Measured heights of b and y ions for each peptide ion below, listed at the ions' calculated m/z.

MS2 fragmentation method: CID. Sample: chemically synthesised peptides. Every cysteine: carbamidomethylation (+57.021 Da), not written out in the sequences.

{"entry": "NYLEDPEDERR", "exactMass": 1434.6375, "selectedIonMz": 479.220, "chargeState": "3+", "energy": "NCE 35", "peakList": [[579.77,100,"y9^2"],[523.23,24,"y8^2"],[401.20,14,"y6^2"],[278.11,10,"b2"],[391.20,5,"b3"],[458.71,5,"y7^2"],[661.30,3,"y10^2"],[635.27,2,"b5"]]}

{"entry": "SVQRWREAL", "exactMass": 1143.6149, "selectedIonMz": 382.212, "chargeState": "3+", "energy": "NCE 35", "peakList": [[479.76,100,"y7^2"],[507.27,28,"b8^2"],[187.11,8,"b2"],[471.27,6,"b4"],[471.75,4,"b7^2"],[415.74,3,"y6^2"],[529.30,3,"y8^2"],[407.23,2,"b6^2"],[132.10,1,"y1"],[329.18,1,"b5^2"],[488.28,1,"y4"]]}

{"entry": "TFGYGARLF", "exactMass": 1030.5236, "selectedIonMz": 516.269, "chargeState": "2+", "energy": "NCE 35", "peakList": [[783.41,100,"y7"],[563.33,44,"y5"],[249.12,30,"b2"],[469.21,15,"b4"],[726.39,11,"y6"],[306.14,10,"b3"],[433.73,8,"b8^2"],[866.45,7,"b8"],[435.27,6,"y3"],[465.75,6,"y8^2"],[506.31,6,"y4"],[753.37,4,"b7"],[279.17,3,"y2"],[166.09,2,"y1"],[392.21,2,"y7^2"],[597.27,2,"b6"]]}

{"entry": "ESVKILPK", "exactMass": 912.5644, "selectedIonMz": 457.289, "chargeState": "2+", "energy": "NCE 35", "peakList": [[244.17,100,"y2"],[392.77,84,"y7^2"],[357.25,83,"y3"],[670.41,51,"b6"],[784.53,51,"y7"],[767.47,46,"b7"],[147.11,32,"y1"],[598.43,32,"y5"],[470.33,22,"y4"],[349.25,19,"y6^2"],[299.72,18,"y5^2"],[697.50,18,"y6"],[557.33,17,"b5"],[444.25,9,"b4"],[217.08,6,"b2"],[384.24,6,"b7^2"],[316.15,4,"b3"],[279.17,2,"b5^2"],[335.71,1,"b6^2"]]}

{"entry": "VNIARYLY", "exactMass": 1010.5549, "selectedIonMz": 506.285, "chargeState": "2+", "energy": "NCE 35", "peakList": [[830.49,100,"b7"],[685.37,55,"y5"],[182.08,51,"y1"],[798.45,48,"y6"],[415.75,46,"b7^2"],[214.12,37,"b2"],[327.20,18,"b3"],[717.40,15,"b6"],[614.33,12,"y4"],[554.34,10,"b5"],[295.17,7,"y2"],[399.73,7,"y6^2"],[359.21,6,"b6^2"],[458.23,5,"y3"],[398.24,4,"b4"],[912.49,4,"y7"],[456.75,3,"y7^2"]]}

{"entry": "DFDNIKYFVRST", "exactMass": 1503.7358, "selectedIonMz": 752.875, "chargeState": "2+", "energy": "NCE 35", "peakList": [[695.36,100,"y11^2"],[772.40,97,"y6"],[900.49,82,"y7"],[605.26,55,"b5"],[609.34,45,"y5"],[621.83,31,"y10^2"],[564.31,29,"y9^2"],[492.17,26,"b4"],[649.83,24,"b10^2"],[693.35,22,"b11^2"],[462.27,17,"y4"],[1013.58,14,"y8"],[896.41,13,"b7"],[363.20,11,"y3"],[1043.48,7,"b8"],[263.10,6,"b2"],[378.13,6,"b3"],[507.29,6,"y8^2"],[1127.62,5,"y9"],[1142.55,5,"b9"],[450.75,4,"y7^2"],[1242.65,4,"y10"],[386.70,2,"y6^2"],[571.78,2,"b9^2"],[733.35,2,"b6"],[522.25,1,"b8^2"]]}

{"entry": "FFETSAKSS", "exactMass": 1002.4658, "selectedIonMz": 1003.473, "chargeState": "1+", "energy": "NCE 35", "peakList": [[898.43,100,"b8"],[683.30,31,"b6"],[811.40,23,"b7"],[580.29,10,"y6"],[709.34,9,"y7"],[479.25,6,"y5"],[525.23,6,"b4"],[612.27,6,"b5"],[424.19,5,"b3"],[321.18,3,"y3"],[392.21,2,"y4"],[856.40,1,"y8"]]}

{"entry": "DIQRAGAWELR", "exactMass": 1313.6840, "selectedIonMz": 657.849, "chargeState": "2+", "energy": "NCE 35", "peakList": [[600.34,100,"y10^2"],[1027.50,42,"b9"],[288.20,28,"y2"],[802.42,15,"y7"],[731.38,10,"y6"],[1140.58,9,"b10"],[898.45,5,"b8"],[513.28,4,"b4"],[543.79,4,"y9^2"],[712.37,4,"b7"],[603.32,3,"y4"],[641.34,3,"b6"],[417.25,2,"y3"],[479.76,2,"y8^2"],[514.25,2,"b9^2"],[584.32,2,"b5"],[674.36,2,"y5"],[229.12,1,"b2"]]}

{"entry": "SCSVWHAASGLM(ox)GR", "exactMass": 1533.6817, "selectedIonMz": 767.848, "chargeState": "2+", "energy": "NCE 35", "peakList": [[915.45,100,"y9"],[1101.53,61,"y10"],[707.35,57,"y7"],[778.39,57,"y8"],[828.35,39,"b7"],[636.31,36,"y6"],[644.32,29,"y12^2"],[757.31,29,"b6"],[899.38,29,"b8"],[549.28,21,"y5"],[551.27,18,"y10^2"],[620.25,14,"b5"],[986.41,14,"b9"],[458.23,11,"y9^2"],[434.17,7,"b4"],[600.80,7,"y11^2"],[1156.52,7,"b11"],[1287.63,7,"y12"],[1303.56,7,"b12"],[1360.58,7,"b13"],[248.07,4,"b2"],[335.10,4,"b3"],[492.26,4,"y4"],[724.33,4,"y13^2"]]}

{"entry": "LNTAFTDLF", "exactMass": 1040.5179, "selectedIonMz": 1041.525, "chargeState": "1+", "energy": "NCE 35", "peakList": [[876.45,100,"b8"],[763.36,26,"b7"],[814.40,10,"y7"],[642.31,9,"y5"],[547.29,5,"b5"],[648.34,5,"b6"],[495.24,2,"y4"],[713.35,2,"y6"]]}

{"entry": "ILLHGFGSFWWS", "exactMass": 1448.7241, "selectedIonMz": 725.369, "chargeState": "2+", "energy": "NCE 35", "peakList": [[672.85,100,"b11^2"],[1158.61,72,"b10"],[972.53,20,"b9"],[292.13,13,"y2"],[579.81,13,"b10^2"],[973.42,12,"y8"],[825.46,8,"b8"],[478.21,7,"y3"],[681.41,7,"b6"],[625.28,4,"y4"],[477.32,3,"b4"],[1223.56,3,"y10"],[738.43,2,"b7"],[769.33,2,"y6"],[1110.48,2,"y9"],[534.34,1,"b5"],[612.29,1,"y10^2"]]}

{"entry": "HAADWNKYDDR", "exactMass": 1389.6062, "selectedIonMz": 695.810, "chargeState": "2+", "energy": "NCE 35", "peakList": [[1101.47,100,"b9"],[290.15,74,"y2"],[1182.52,66,"y9"],[996.45,54,"y7"],[627.28,42,"y10^2"],[1216.50,30,"b10"],[395.17,27,"b4"],[1111.48,27,"y8"],[209.10,17,"b2"],[568.24,16,"y4"],[810.37,15,"y6"],[591.76,13,"y9^2"],[1253.55,12,"y10"],[823.38,10,"b7"],[581.25,9,"b5"],[291.13,6,"b5^2"],[405.17,5,"y3"],[280.14,4,"b3"],[556.24,3,"y8^2"],[498.73,2,"y7^2"],[608.75,2,"b10^2"],[551.24,1,"b9^2"],[986.45,1,"b8"]]}